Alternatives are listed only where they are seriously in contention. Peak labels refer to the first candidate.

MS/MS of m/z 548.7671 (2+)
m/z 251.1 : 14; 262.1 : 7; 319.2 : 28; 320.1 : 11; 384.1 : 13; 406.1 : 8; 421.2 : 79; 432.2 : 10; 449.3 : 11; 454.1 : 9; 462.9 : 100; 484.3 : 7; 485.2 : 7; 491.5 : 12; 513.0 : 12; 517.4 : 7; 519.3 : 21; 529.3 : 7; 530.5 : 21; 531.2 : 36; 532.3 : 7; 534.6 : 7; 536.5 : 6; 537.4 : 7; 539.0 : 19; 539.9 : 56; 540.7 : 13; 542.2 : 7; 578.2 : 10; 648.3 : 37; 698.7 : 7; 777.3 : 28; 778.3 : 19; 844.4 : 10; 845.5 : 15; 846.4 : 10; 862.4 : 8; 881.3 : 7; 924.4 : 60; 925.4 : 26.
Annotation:
- 262.1: y2
- 319.2: y3
- 432.2: y4
- 519.3: y5
- 648.3: y6
- 777.3: y7
- 924.4: y8
- 462.9: y8++
- 320.1: b3
- 449.3: b4
- 578.2: b5
- 778.3: b7
- 251.1: y5-H2O++
- 421.2: a4
- 539.9: precursor-H2O++
- 925.4: y8 13C
Best hit: TAFEESIGSR - 99%
Molecular formula: C46H73N13O18
Mass error: -0.0 ppm
Explained intensity: 66%
Cleavages seen: 7 of 9
Source protein: Chalcone isomerase domain-containing protein (KP509_20G092200, A0A8T2SLA4)
Protein's organism: Ceratopteris richardii

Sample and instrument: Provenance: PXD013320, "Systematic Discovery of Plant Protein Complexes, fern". Taxon: Ceratopteris richardii. The sample: run type: fraction series; material: frond extract; extract: native extract, size exclusion chromatography. The digesting enzyme was trypsin. Mass spectrometer used: Orbitrap Fusion. Expect fragment mass errors of up to 0.5 m/z.